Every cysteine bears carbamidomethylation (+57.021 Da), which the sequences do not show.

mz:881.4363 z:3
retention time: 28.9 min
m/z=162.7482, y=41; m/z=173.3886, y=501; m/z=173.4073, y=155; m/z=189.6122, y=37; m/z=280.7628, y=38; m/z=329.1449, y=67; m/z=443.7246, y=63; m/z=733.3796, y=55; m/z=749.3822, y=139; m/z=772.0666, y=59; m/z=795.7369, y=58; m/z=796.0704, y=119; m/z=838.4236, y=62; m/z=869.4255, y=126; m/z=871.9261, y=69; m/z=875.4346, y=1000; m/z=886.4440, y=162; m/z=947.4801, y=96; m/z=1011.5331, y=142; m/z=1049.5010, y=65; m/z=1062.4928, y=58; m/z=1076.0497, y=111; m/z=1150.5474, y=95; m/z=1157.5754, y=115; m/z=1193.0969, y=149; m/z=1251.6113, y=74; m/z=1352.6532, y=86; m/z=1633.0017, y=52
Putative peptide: EQAYEKDTLVLTTTYHTETGSVR (confidence 99%)
Calculated monoisotopic mass: 2641.2871 Da | Error: -0.0 ppm | Matched intensity: 75% | Neutral mass: 2641.287 Da
What each peak is: 875.4346 prec-H2O³⁺ | 886.4440 y8 | 1193.0969 y21²⁺ | 1011.5331 y18²⁺ | 749.3822 y7 | 869.4255 y8-NH3 | 796.0704 y21³⁺+i | 1157.5754 y20²⁺ | 1076.0497 y19²⁺ | 947.4801 b16²⁺ | 1150.5474 y10 | 1352.6532 y12 | 1251.6113 y11 | 329.1449 b3 | 1049.5010 y9 | 443.7246 y8²⁺ | 838.4236 y22³⁺ | 795.7369 y21³⁺ | 1062.4928 b18²⁺ | 733.3796 y13²⁺

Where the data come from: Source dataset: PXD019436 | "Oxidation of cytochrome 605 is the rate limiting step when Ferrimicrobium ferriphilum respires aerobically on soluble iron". The sample derives from Ferrimicrobium acidiphilum DSM 19497. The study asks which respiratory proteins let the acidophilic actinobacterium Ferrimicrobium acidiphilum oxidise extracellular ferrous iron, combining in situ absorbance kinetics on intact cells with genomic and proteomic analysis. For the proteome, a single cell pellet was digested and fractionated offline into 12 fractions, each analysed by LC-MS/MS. Conditions of this sample: run type: fraction series; strain: DSM 19497; material: cells; fraction: basic reverse phase fraction 07. Peptides were produced with trypsin as the protease. Tandem mass spectra were obtained on Orbitrap Fusion by means of HCD fragmentation.